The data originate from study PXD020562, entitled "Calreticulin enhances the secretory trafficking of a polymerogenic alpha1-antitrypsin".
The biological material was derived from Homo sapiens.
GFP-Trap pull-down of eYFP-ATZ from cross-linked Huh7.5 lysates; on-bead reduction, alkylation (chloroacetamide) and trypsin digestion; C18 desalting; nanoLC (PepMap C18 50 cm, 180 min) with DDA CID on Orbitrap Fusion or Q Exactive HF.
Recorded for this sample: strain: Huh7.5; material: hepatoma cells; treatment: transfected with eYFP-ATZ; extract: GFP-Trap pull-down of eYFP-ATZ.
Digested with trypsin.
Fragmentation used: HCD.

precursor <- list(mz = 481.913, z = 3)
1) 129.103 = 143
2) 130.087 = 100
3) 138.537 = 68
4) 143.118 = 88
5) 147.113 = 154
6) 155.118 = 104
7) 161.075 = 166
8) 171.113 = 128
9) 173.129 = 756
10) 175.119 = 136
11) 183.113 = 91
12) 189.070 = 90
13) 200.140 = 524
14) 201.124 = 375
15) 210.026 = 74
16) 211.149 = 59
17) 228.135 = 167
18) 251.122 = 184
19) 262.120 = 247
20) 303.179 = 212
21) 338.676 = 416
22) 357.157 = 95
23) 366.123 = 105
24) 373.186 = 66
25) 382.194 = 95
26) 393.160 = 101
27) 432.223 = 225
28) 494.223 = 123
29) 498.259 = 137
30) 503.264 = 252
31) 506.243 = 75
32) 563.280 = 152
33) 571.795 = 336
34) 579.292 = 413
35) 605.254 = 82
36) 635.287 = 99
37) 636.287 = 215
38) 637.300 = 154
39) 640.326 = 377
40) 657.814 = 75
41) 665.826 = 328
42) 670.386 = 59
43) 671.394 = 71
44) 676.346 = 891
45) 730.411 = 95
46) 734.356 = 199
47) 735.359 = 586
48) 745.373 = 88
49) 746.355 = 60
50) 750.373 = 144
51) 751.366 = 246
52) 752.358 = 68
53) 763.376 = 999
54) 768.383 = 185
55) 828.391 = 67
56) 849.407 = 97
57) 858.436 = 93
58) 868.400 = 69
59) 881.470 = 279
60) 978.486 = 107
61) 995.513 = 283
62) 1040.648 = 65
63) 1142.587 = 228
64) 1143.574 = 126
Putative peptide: LGMFNIQHC[+57.0215]K[+68.0262]K
Confidence: strong, 90%
Mods: carbamidomethylation on C9 and crotonylation on K10 | Elemental formula: C64H102N18O16S2 | Calculated monoisotopic mass: 1442.7163 Da | Bond coverage: 9 of 10 | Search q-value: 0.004 | Residues the ladder does not order: C9-K10
Peaks accounted for:
y1+ 147.11
y3+ 503.26
y4+ 640.33
y5+ 768.38
y6+ 881.47
y7+ 995.51
y7++ 498.26
y8+ 1142.59
y8++ 571.80
y10++ 665.83
b2+ 171.11
b6+ 676.35
y1-H2O+ 129.10
y1-NH3+ 130.09
y5-NH3+ 751.37
y7-NH3+ 978.49
y8-NH3++ 563.28
a2+ 143.12
internal MFN 393.16
internal MFNI 506.24